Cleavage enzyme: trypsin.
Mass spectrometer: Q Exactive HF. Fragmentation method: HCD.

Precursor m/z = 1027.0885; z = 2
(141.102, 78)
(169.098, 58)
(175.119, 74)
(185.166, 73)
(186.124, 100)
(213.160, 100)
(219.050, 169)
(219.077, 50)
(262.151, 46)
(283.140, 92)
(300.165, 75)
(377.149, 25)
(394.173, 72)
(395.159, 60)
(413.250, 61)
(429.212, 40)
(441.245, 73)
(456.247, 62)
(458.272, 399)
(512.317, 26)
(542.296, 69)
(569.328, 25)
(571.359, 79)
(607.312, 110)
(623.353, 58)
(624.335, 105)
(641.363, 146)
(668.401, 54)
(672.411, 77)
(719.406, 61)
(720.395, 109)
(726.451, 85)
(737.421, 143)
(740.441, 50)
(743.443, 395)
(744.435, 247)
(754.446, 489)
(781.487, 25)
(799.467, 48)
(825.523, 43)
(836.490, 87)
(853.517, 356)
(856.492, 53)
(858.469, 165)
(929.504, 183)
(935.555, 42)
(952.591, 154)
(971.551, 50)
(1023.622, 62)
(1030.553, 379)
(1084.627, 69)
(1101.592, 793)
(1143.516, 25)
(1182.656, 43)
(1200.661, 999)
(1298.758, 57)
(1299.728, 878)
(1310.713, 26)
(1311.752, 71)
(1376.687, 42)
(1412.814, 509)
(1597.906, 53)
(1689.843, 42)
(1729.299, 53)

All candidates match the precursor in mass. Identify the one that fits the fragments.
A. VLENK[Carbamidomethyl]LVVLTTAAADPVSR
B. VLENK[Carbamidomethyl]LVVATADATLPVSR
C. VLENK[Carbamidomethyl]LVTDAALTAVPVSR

It is B, VLENK[Carbamidomethyl]LVVATADATLPVSR. Ion matches (b and y): 16 for A, 23 for B and 14 for C.

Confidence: 90%
Labelled peaks: 175.119 y1, 185.166 a2, 213.160 b2, 262.151 y2, 300.165 int NK[Carbamidomethyl], 413.250 int NK[Carbamidomethyl]L, 429.212 int ENK[Carbamidomethyl], 441.245 y4-17, 456.247 b4, 458.272 y4, 512.317 b9(2+), 542.296 y11-18(2+), 571.359 y5, 623.353 b5-18, 624.335 b5-17, 641.363 b5, 672.411 y6, 726.451 a6, 737.421 b6-17, 743.443 y7, 754.446 b6, 799.467 y15(2+), 825.523 a7, 836.490 b7-17, 853.517 b7, 856.492 y16(2+), 858.469 y8, 929.504 y9, 935.555 b8-17, 952.591 b8, 1023.622 b9, 1030.553 y10, 1101.592 y11, 1182.656 y12-18, 1200.661 y12, 1299.728 y13, 1412.814 y14